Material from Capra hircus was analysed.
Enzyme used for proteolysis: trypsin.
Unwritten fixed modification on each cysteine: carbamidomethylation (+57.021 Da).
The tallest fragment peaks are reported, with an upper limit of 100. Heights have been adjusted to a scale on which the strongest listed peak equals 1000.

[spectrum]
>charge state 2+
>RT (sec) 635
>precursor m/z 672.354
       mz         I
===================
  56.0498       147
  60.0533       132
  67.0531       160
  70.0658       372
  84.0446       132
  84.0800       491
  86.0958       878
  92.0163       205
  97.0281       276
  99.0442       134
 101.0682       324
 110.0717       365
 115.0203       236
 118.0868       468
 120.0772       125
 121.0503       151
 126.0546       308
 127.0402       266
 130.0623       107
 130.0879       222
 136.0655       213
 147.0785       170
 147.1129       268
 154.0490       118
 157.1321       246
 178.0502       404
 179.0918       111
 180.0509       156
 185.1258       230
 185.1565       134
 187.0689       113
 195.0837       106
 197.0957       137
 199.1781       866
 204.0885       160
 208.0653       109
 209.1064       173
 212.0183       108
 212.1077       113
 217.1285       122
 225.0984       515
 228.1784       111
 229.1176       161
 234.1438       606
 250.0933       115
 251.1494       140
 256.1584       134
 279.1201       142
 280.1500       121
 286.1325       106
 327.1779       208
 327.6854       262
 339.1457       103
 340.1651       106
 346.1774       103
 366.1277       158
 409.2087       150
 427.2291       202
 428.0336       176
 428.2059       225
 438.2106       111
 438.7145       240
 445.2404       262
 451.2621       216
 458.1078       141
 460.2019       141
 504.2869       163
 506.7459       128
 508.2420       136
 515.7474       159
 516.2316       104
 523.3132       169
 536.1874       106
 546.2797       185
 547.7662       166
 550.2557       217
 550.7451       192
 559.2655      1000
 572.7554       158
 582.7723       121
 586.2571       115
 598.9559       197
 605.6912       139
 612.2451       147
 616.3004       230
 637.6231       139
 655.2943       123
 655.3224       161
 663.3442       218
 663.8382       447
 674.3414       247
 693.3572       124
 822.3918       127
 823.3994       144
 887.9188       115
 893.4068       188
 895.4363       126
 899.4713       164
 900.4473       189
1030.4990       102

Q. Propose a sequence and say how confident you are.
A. LLSHAEFTPNSK (99%)

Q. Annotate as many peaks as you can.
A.
147.11: y1
234.14: y2
445.24: y4
546.28: y5
693.36: y6
822.39: y7
1030.50: y9
515.75: y9(2+)
559.27: y10(2+)
451.26: b4
899.47: b8
130.09: y1-NH3
427.23: y4-H2O
428.21: y4-NH3
438.21: y8-H2O(2+)
438.71: y8-NH3(2+)
506.75: y9-H2O(2+)
550.26: y10-H2O(2+)
550.75: y10-NH3(2+)
504.29: b5-H2O
199.18: a2
663.34: parent-H2O(2+)
663.84: parent-NH3(2+)
346.18: internal-FTP
70.07: imm P
84.04: imm E-H2O
84.08: imm K-NH3
86.10: imm L/I
110.07: imm H

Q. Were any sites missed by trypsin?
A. No missed cleavages.

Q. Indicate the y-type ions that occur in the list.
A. y1, y2, y4, y5, y6, y7, y9 and y10.